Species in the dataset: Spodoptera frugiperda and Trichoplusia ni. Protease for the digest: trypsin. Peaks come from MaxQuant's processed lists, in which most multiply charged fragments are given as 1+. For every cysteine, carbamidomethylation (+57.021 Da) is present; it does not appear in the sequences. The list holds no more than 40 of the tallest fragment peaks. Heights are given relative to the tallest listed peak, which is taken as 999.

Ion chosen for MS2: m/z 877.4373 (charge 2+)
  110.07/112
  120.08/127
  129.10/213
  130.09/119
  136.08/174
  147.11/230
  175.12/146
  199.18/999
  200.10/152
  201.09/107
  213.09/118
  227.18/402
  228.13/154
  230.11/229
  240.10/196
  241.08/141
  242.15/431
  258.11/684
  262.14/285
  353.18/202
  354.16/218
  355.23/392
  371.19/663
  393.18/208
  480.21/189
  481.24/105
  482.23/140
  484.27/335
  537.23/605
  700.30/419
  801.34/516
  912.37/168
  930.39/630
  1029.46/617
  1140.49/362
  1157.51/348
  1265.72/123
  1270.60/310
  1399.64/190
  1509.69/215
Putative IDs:
- IIQELQVETYGSMDK [confident, 99%]
Mods: none
Formula: C76H124N18O27S
Mass error: -0.2 ppm
Bond coverage: 13 of 14
Neutral mass: 1752.860 Da
Explained peaks: y1+ +K at 147.11; y2+ +D at 262.14; y3+ +M at 393.18; y4+ +S at 480.21; y5+ +G at 537.23; y6+ +Y at 700.30; y7+ +T at 801.34; y8+ +E at 930.39; y9+ +V at 1029.46; y10+ +Q at 1157.51; y11+ +L at 1270.60; y12+ +E at 1399.64; b2+ +II at 227.18; b3+ +Q at 355.23; b4+ +E at 484.27; y1-H2O+ at 129.10; y1-NH3+ at 130.09; y8-H2O+ at 912.37; y10-NH3+ at 1140.49; y13-H2O+ at 1509.69; a2+ at 199.18; internal QV at 228.13; internal QE-CO at 230.11; internal QE-H2O at 240.10; internal IQ at 242.15; internal QE at 258.11; internal IQE-H2O at 353.18; internal IQE at 371.19; imm(Y) at 136.08